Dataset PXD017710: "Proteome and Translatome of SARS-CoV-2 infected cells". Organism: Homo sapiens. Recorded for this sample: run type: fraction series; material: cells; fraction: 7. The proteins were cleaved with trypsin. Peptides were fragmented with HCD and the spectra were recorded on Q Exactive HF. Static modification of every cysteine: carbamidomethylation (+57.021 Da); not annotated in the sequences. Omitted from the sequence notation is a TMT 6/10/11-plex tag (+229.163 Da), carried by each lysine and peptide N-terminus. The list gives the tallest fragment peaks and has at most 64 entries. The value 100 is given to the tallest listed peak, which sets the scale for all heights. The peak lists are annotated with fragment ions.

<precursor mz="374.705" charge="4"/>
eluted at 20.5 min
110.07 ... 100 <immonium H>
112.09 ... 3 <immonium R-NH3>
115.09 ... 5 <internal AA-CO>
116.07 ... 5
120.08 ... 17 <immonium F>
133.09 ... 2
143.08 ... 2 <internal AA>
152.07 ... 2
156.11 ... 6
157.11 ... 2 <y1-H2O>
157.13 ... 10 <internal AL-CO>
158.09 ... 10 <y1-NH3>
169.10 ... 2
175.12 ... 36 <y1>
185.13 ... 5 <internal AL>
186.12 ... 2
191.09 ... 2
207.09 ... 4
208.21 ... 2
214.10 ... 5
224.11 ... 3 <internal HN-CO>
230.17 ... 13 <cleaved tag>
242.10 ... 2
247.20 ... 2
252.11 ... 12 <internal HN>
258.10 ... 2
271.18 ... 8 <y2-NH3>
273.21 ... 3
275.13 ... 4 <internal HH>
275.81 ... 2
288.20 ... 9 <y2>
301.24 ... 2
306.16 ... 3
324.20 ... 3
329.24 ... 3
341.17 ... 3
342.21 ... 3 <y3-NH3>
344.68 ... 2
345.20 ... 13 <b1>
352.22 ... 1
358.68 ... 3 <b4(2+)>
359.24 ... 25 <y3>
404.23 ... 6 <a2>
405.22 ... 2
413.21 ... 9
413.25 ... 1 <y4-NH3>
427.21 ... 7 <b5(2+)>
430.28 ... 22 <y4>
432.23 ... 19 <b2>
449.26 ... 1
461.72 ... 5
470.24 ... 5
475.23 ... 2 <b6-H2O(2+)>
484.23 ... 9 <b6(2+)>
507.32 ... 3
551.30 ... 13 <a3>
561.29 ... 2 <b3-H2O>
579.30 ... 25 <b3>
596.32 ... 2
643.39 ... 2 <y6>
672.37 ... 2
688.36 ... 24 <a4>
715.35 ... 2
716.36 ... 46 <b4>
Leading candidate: DSFHHNVAALR [0.99]
Mods: only the fixed ones | Molecular formula: C63[13C]4H103N20[15N]O18 | Theoretical neutral mass: 1494.7894 Da | Bonds covered: 10 of 10 | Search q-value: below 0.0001 | Source protein: Ferroptosis suppressor protein 1 (AIFM2, Q9BRQ8)